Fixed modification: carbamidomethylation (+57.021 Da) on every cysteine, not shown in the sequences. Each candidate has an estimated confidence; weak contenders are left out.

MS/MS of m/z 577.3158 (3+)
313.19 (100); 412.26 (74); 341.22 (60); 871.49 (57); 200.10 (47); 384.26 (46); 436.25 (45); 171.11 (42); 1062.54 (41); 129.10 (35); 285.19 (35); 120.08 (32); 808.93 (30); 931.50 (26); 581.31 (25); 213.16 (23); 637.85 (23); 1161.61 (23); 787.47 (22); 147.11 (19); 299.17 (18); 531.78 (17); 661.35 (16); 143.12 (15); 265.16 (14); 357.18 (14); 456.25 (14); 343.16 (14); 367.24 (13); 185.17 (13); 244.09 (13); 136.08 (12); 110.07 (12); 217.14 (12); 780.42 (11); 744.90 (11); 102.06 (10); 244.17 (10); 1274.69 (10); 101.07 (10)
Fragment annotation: 147.11 y(1), 931.50 y(9), 1062.54 y(10), 531.78 y(10)++, 1161.61 y(11), 581.31 y(11)++, 1274.69 y(12), 637.85 y(12)++, 744.90 y(14)++, 780.42 y(15)++, 808.93 y(16)++, 171.11 b(2), 357.18 b(4), 456.25 b(5), 129.10 y(1)-H2O, 143.12 a(2), 244.09 int(GAD), 343.16 int(GADV), 110.07 immonium H, 136.08 immonium Y
Proposed sequence: LGADVLVMGSHGYGLIK (99%)
PTMs: none
Calculated monoisotopic mass: 1728.9233 Da
Bonds covered: 9 of 16
Neutral mass: 1728.926 Da

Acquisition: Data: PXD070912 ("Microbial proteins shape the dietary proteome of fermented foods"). The digestion used trypsin. Acquired on Orbitrap Exploris 480 with HCD.